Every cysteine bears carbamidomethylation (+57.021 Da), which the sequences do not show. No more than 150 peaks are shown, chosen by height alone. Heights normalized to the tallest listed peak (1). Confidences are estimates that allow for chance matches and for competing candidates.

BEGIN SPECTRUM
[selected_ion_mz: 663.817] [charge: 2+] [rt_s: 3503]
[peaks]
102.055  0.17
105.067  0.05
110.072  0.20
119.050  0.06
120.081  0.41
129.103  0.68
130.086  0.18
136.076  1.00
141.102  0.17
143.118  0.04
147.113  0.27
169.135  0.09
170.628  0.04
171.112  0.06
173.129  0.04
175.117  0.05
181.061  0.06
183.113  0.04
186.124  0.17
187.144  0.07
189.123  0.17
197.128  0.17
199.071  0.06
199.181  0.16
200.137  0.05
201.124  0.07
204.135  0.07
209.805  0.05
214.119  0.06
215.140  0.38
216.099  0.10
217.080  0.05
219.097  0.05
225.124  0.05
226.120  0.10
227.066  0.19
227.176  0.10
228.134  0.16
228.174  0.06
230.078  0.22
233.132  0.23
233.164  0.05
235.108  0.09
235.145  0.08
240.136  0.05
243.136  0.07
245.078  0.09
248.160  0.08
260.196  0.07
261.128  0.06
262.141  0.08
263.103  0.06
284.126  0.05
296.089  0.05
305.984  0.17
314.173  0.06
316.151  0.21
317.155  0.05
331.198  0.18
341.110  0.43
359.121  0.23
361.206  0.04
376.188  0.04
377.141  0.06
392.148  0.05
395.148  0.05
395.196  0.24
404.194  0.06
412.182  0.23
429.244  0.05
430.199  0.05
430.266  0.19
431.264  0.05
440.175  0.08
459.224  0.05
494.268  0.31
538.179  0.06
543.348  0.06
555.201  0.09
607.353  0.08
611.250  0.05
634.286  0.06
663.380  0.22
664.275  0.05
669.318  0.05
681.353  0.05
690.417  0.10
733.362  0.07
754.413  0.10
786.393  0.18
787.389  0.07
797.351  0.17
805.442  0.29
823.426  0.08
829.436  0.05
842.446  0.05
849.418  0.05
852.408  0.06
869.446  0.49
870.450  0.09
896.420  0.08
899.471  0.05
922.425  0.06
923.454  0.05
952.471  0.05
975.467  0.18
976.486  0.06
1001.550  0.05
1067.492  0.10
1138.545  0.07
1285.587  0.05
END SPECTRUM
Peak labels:
| m/z | ion |
|---|---|
| 147.113 | y1 +K |
| 248.160 | y2 +T |
| 395.196 | y3 +M[Oxidation] |
| 494.268 | y4 +V |
| 607.353 | y5 +I |
| 754.413 | y6 +F |
| 869.446 | y7 +D |
| 245.078 | b2 +ED |
| 359.121 | b3 +N |
| 129.103 | y1-H2O |
| 130.086 | y1-NH3 |
| 331.198 | y3-CH4SO |
| 430.266 | y4-CH4SO |
| 543.348 | y5-CH4SO |
| 690.417 | y6-CH4SO |
| 805.442 | y7-CH4SO |
| 852.408 | y7-NH3 |
| 227.066 | b2-H2O |
| 341.110 | b3-H2O |
| 440.175 | b4-H2O |
| 555.201 | b5-H2O |
| 102.055 | a1 |
| 217.080 | a2 |
| 376.188 | DFI internal |
| 120.081 | Imm-F |
| 870.450 | y7 isotope |
Candidate peptides:
1) EDNVDFIVM[Oxidation]TK [99%]
PTMs: oxidation on M9
Elemental formula: C57H91N13O21S
Matched intensity: 38%
Bond coverage: 9 of 10
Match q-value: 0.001
Source protein: Universal stress protein A (UspA) (CD630_08120, Q18A09)
Observed mass: 1325.619 Da
Residues the ladder does not order: E1-D2

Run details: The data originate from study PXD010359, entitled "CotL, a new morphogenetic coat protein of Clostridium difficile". Sample organism: Clostridioides difficile 630. Spore protein pellets in 8 M urea/100 mM NH4HCO3, sonicated, reduced (TCEP), alkylated (iodoacetamide), digested with Lys-C then trypsin, C18 desalted; nLC-1000 coupled to Q Exactive HF, DDA. The sample: strain: 630; material: spores; extract: total spore proteins, urea 8 M. For digestion, trypsin was used. The spectra come from Q Exactive HF, and fragmentation was by HCD.